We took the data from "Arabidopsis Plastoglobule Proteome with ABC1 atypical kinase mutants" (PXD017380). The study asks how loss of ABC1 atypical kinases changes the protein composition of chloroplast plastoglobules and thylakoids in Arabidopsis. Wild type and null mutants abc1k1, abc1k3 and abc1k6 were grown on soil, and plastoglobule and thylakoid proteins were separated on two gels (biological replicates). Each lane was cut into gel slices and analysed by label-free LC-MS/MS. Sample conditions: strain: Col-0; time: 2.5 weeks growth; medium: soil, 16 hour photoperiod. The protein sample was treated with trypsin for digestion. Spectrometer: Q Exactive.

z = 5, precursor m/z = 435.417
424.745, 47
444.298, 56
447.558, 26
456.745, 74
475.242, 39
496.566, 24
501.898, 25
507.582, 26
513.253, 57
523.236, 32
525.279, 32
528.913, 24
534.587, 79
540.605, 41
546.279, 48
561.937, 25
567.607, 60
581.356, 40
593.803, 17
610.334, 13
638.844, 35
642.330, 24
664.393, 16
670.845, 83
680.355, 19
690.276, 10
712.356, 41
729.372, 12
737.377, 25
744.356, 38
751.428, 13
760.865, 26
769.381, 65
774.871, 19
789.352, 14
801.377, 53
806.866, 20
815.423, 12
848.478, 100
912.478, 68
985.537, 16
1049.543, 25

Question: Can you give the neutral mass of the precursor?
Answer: 2172.049 Da = 5 × (m/z − 1.00728).

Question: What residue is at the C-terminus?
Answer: R = arginine.

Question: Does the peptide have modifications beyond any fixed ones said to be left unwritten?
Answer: Yes, it carries oxidation on M7 and oxidation on M14.

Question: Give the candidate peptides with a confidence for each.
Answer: DLMIVNM(ox)GPHHPSM(ox)HGVLR
Certainty: firm, 98%

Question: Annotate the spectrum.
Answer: 848.478 y8-CH4SO; 670.845 y12^2+; 534.587 y14^3+; 456.745 y8^2+; 912.478 y8; 769.381 y14-CH4SO^2+; 567.607 y15^3+; 444.298 y4; 801.377 y14^2+; 424.745 y8-CH4SO^2+; 712.356 y13-CH4SO^2+; 581.356 y5; 744.356 y13^2+; 638.844 y12-CH4SO^2+; 525.279 y9^2+; 447.558 y12^3+; 1049.543 y9; 642.330 y11^2+; 496.566 y13^3+; 593.803 y10^2+; 985.537 y9-CH4SO; 664.393 y6-CH4SO; 751.428 y7-CH4SO; 610.334 y11-CH4SO^2+; 815.423 y7

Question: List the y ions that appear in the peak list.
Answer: y4, y5, y7, y8, y9, y10, y11, y12, y13, y14 and y15.

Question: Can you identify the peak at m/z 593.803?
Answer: It is y10^2+ at m/z 593.803: the last 10 residues (HHPSMHGVLR), charge 2+.